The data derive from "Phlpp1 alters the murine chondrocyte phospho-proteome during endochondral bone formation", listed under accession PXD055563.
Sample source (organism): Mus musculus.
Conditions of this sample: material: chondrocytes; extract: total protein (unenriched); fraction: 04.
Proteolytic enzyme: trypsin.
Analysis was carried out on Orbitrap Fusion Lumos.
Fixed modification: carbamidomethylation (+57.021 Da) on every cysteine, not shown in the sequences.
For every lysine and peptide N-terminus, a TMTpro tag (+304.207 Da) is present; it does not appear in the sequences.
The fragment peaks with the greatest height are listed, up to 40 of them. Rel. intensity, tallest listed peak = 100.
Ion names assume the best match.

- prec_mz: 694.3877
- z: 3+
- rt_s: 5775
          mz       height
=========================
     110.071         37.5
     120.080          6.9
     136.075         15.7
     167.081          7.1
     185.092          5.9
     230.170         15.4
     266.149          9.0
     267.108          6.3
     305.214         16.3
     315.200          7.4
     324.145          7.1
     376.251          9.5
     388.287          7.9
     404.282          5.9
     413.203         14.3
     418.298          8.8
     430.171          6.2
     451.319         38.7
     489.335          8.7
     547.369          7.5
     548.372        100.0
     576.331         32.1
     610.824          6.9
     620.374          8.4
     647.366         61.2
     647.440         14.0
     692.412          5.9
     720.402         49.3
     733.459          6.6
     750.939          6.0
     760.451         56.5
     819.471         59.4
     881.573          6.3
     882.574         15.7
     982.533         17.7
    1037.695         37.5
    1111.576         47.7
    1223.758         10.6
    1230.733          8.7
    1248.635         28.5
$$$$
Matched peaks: 451.319 -> y1 +K, 548.372 -> y2 +P, 647.440 -> y3 +V, 376.251 -> b1 +A, 489.335 -> b2 +L, 720.402 -> b4 +CA, 819.471 -> b5 +V, 982.533 -> b6 +Y, 1111.576 -> b7 +E, 1248.635 -> b8 +H, 692.412 -> a4, 267.108 -> internal EH, 324.145 -> internal HW, 430.171 -> internal YEH, 110.071 -> imm(H), 136.075 -> imm(Y), 305.214 -> tag ion
Proposed sequence: ALCAVYEHWVPK (confidence 0.99)
Calculated mass: 2080.1425 Da
Explained intensity: 57%
Source protein: UDP-glucose 6-dehydrogenase (Ugdh, O70475)
Precursor neutral mass: 2080.141 Da
Apparently also in the isolation window: VGDAIPSVEVFEGEPGKK, charge 4, m/z 693.40; its peaks: 576.331 -> b3, 647.366 -> b4, 760.451 -> b5, 1037.695 -> y4, 1223.758 -> y6